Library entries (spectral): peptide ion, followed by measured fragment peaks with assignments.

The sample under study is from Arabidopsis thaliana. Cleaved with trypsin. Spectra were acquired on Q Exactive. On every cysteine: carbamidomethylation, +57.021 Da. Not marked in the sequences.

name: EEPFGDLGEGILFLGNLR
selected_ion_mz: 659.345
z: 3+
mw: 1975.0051
ions:
  417.178: 23  # int. PFGD
  459.262: 53  # y4
  530.260: 7  # int. PFGDL
  572.354: 52  # y5
  583.309: 4
  587.284: 5  # int. PFGDLG
  642.311: 2
  657.253: 10  # b6-H2O
  675.268: 5  # b6
  698.321: 4
  702.406: 3  # y6-NH3
  719.423: 100  # y6
  755.336: 4
  770.338: 5  # b7-H2O
  773.350: 20
  788.349: 7  # b7
  827.366: 3  # b8-H2O
  832.509: 87  # y7
  845.378: 7  # b8
  858.438: 7
  868.422: 5
  886.436: 12
  945.594: 6  # y8
  974.416: 5  # b9
  999.517: 6
  1002.619: 17  # y9
  1013.421: 8  # b10-H2O
  1031.433: 27  # b10
  1144.520: 17  # b11
  1188.691: 8  # y11
ID confidence: confident, 99%

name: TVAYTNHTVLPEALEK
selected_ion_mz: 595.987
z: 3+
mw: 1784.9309
ions:
  559.284: 14
  563.778: 6
  568.818: 8  # y10^2+
  587.263: 9
  667.363: 9  # y12-H2O^2+
  671.299: 5
  676.365: 16  # y12^2+
  686.376: 42  # y6
  738.376: 3
  748.890: 12  # y13-H2O^2+
  757.895: 20  # y13^2+
  769.363: 10  # b7-H2O
  775.902: 9
  784.407: 37  # y14-H2O^2+
  787.373: 15  # b7
  793.420: 100  # y14^2+
  799.454: 17  # y7
  829.412: 3
  837.385: 6
  882.446: 8
  898.527: 19  # y8
  900.460: 27
  952.517: 5
  999.580: 30  # y9
  1126.547: 10
  1136.642: 8  # y10
  1197.597: 16
  1310.678: 11
ID confidence: confident, 99%

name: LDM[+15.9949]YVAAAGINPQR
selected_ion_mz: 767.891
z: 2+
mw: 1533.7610
ions:
  312.113: 7
  376.155: 20  # b3
  383.212: 8
  400.241: 10
  410.170: 7
  426.128: 6
  511.228: 7  # a4
  514.280: 8  # y4
  539.217: 7  # b4
  684.385: 30  # y6
  755.423: 30  # y7
  826.455: 40  # y8
  897.497: 100  # y9
  996.563: 38  # y10
  1159.625: 31  # y11
ID confidence: confident, 99%